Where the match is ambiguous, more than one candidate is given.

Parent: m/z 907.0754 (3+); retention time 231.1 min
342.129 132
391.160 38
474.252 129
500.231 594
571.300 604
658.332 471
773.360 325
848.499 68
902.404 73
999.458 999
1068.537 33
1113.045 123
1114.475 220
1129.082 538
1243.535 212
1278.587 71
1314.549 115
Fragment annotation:
mz,ion
474.252,y4
571.300,y5
658.332,y6
773.360,y7
902.404,y8
999.458,y9
500.231,y9^2+
1114.475,y10
1243.535,y11
1314.549,y12
342.129,internal EDP
Top candidate: AQGNWELWTAFTAEDPEDSPPMAR (0.90)
Mods: none
Chemical formula: C120H171N31O40S
Monoisotopic mass: 2718.2020 Da
Share of listed intensity explained: 82%
Neutral mass: 2718.204 Da

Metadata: The sample is from Pseudomonas putida KT2440. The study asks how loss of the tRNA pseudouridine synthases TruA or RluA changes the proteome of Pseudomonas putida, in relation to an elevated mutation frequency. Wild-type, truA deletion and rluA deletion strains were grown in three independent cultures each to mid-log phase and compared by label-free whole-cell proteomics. Experimental condition: strain: PaW85 (KT2440 isogenic); material: whole cells; genotype: truA deletion; medium: M9 glucose + casamino acids; time: mid-log phase. The sample was digested using trypsin. Mass spectrometer used: LTQ Orbitrap XL.